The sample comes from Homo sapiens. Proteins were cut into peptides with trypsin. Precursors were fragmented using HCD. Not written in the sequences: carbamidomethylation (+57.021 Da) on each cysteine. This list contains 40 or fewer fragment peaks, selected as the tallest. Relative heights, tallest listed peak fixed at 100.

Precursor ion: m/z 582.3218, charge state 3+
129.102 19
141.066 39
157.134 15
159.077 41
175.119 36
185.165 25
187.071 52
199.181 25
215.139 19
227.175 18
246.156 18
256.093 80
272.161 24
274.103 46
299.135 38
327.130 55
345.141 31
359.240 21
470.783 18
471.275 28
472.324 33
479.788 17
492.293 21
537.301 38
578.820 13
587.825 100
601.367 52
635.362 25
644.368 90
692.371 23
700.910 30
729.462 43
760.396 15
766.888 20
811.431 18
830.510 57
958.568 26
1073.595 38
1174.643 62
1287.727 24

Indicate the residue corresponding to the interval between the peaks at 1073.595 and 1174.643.
With a residue mass of 101.048, threonine (T) matches the gap of 101.048.

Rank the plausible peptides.
ADSAILTDQTKELLAR (prob. 99%)

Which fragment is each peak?
a2 at 159.077 | y1 at 175.119 | b2 at 187.071 | int. IL-CO at 199.181 | int. LT at 215.139 | int. IL at 227.175 | y2 at 246.156 | b3-H2O at 256.093 | int. SAI at 272.161 | b3 at 274.103 | b4-H2O at 327.130 | b4 at 345.141 | y3 at 359.240 | y8-H2O^2 at 470.783 | y8-NH3^2 at 471.275 | y4 at 472.324 | y8^2 at 479.788 | y9^2 at 537.301 | y10-H2O^2 at 578.820 | y10^2 at 587.825 | y5 at 601.367 | y11-H2O^2 at 635.362 | y11^2 at 644.368 | y12^2 at 700.910 | y6 at 729.462 | y7 at 830.510 | y8 at 958.568 | y9 at 1073.595 | y10 at 1174.643 | y11 at 1287.727

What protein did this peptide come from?
Protein unc-45 homolog B (UNC45B, Q8IWX7), residues 640 to 655.